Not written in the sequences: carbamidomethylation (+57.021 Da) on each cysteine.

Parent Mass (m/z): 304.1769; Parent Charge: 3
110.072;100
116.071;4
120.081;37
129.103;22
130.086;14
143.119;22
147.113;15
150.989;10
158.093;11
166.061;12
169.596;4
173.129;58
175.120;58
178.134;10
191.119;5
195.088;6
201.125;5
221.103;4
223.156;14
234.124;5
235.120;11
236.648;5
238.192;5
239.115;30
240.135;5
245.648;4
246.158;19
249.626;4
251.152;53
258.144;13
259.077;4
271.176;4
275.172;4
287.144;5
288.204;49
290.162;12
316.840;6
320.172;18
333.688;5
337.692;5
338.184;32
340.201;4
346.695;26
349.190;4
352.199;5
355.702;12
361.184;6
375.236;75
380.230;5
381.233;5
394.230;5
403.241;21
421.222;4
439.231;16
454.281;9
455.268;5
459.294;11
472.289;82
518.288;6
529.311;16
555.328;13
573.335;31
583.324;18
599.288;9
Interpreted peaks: immonium H at 110.072, y4 at 472.289, y3 at 375.236, a2 at 173.129, y1 at 175.120, LH internal at 251.152, y2 at 288.204, b3 at 338.184, y5 at 573.335, HT internal at 239.115, y6-H2O++ at 346.695, y7-H2O++ at 403.241, b3-H2O at 320.172, b4 at 439.231, LH-CO internal at 223.156, y5-H2O at 555.328, y6++ at 355.702, y1-NH3 at 158.093, y4-H2O at 454.281, b2 at 201.125, y4++ at 236.648, y4-NH3 at 455.268, LHT internal at 352.199, y2-NH3 at 271.176, b4-H2O at 421.222, HT-H2O internal at 221.103, b3++ at 169.596
Putative IDs:
* SLHTPSLR (99%)
Modifications: none
Monoisotopic mass: 909.5032 Da
Intensity explained: 68%
Cleavages seen: 6 of 7
Source protein: Protein-glutamine gamma-glutamyltransferase 5 (TGM5, O43548)
Location: 493-500
Organism: Homo sapiens
Precursor neutral mass: 909.509 Da
Stretches of unproven order: S1-L2

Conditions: Sample organism: Homo sapiens. Digestion protease: trypsin. Note that fragmentation was by HCD.